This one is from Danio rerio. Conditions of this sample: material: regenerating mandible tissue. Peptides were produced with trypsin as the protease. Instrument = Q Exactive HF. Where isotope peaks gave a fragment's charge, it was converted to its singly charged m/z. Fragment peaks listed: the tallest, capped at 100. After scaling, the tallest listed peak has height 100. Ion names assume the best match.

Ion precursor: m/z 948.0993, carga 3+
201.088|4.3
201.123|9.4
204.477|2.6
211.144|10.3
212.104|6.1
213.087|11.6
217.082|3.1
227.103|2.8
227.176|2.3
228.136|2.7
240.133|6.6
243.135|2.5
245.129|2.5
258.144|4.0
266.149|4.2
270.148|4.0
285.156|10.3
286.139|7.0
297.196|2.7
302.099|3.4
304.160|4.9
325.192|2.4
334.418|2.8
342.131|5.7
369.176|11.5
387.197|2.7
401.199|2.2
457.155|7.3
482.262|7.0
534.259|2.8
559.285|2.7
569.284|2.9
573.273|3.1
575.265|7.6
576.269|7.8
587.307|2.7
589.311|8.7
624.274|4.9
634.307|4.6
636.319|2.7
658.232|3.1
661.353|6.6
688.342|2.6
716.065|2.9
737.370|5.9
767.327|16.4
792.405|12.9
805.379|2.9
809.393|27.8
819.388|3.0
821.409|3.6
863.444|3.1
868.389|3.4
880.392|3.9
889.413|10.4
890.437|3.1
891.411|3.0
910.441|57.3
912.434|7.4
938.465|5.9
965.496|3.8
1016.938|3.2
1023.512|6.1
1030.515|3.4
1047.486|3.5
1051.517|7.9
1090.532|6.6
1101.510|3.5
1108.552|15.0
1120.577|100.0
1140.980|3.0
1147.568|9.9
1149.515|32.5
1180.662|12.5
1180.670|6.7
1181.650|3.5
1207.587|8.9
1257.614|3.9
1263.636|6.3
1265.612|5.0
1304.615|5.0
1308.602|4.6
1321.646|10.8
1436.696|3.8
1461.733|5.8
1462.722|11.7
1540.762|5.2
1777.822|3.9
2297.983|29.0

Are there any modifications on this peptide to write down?
No, nothing to report.

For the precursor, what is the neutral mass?
2841.276 Da, the result of (m/z minus 1.00728) times 3.

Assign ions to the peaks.
304.16 = y2 +ER; 589.31 = y4 +WV; 809.39 = y6 +GY; 910.44 = y7 +T; 1023.51 = y8 +I; 1120.58 = y9 +P; 1207.59 = y10 +S; 1321.65 = y12 +GG; 1436.70 = y13 +D; 1777.82 = y16 +PDE; 889.41 = y16++; 286.14 = b3 +DAV; 587.31 = b6 +TLS; 1304.62 = y12-NH3; 880.39 = y16-H2O++; 369.18 = b4-H2O; 482.26 = b5-H2O; 569.28 = b6-H2O; 1047.49 = b9-H2O; 258.14 = a3; 201.12 = int VT; 211.14 = int PI; 213.09 = int PD; 227.10 = int EP; 302.10 = int EDG; 342.13 = int EPD; 457.16 = int PDED

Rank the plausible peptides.
DAVTLSWYEPDEDGGSPITGYWVER
Posterior probability: 99%

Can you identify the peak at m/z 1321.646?
Ion y12 is the peak at m/z 1321.646: the last 12 residues (GGSPITGYWVER), charge 1+.

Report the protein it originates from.
Titin isoform X1 (ttn.2, A0AC58GHF7), residues 12535 to 12559.

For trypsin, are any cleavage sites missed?
None were missed.